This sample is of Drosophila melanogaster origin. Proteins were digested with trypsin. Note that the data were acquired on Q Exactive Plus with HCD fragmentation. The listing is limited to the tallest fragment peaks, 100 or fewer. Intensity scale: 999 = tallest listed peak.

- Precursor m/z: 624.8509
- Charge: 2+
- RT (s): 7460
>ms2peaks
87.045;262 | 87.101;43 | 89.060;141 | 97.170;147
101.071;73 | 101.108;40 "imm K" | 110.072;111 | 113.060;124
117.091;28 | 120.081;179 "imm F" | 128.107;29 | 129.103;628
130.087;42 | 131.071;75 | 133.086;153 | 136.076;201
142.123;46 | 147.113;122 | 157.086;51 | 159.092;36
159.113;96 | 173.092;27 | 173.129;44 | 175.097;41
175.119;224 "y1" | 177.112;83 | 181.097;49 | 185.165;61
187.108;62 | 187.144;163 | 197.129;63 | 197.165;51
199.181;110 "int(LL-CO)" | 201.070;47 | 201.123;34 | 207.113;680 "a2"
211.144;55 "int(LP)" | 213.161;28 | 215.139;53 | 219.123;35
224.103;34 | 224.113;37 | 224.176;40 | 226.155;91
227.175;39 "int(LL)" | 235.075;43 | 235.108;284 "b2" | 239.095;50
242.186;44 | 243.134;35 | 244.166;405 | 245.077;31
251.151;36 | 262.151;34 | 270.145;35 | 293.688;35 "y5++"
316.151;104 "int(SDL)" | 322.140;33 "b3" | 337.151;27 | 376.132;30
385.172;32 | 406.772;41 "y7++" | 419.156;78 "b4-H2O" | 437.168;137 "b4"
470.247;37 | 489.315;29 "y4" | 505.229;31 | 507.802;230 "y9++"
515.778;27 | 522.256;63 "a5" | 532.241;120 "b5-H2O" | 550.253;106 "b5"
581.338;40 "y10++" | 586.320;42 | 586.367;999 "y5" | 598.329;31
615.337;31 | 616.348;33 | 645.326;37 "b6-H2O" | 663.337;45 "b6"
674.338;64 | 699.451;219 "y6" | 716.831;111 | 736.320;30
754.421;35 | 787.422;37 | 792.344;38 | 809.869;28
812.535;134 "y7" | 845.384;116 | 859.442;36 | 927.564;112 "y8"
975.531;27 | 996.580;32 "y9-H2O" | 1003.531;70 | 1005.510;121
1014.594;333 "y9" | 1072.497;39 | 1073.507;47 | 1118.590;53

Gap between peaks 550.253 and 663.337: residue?
A gap of 113.084 fits leucine or isoleucine (L/I), residue mass 113.084.

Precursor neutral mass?
A neutral mass of 1247.687 Da follows from (m/z − 1.00728) × 2.

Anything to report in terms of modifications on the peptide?
No, none to report.

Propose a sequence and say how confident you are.
  SFSDLLPSKVR (prob. 99%)